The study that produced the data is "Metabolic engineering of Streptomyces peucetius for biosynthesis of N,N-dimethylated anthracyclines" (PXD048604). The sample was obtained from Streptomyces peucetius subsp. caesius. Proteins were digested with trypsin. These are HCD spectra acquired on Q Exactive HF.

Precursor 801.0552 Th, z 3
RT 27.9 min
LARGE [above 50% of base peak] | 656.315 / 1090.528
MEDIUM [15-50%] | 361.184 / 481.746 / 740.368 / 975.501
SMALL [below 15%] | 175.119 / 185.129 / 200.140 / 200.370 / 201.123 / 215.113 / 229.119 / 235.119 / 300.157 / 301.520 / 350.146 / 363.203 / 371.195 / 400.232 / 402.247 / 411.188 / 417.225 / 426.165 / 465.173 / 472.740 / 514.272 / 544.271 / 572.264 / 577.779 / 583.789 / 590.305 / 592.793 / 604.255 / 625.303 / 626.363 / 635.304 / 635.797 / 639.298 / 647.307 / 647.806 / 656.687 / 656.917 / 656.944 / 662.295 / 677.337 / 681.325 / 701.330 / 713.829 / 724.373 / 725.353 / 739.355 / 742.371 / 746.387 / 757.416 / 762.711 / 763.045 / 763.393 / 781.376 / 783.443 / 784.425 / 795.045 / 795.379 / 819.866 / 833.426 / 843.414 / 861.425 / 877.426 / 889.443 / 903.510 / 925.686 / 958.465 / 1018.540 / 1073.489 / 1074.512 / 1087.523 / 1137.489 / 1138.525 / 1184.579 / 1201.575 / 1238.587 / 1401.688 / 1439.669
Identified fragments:
y1 +R 175.119
y4 +GLG 402.247
y6 +GM 590.305
y7 +S 677.337
y8^2+ +R 417.225
y9^2+ +E 481.746
y12^2+ +PHD 656.315
y13^2+ +D 713.829
y15^2+ +PD 819.866
y21^3+ 762.711
b2 +DL 229.119
b3 +A 300.157
b4 +A 371.195
b6 +VR 626.363
b9 +HPD 975.501
b10 +D 1090.528
b13 +PHD 1439.669
y2-NH3 215.113
y9-H2O^2+ 472.740
y12-H2O^2+ 647.307
y12-NH3^2+ 647.806
a2 201.123
p-H2O^3+ 795.045
p-NH3^3+ 795.379
int LA 185.129
int HP 235.119
int HPD 350.146
int HPDD 465.173
y21^3+ isotope 763.045
Peptide call: DLAAVRHPDDPHDERSGMGLGR
Match confidence: 99%
Alternative assignments: none
Modifications: none; Precursor mass error: +3.5 ppm; Cleavages seen: 14 of 21; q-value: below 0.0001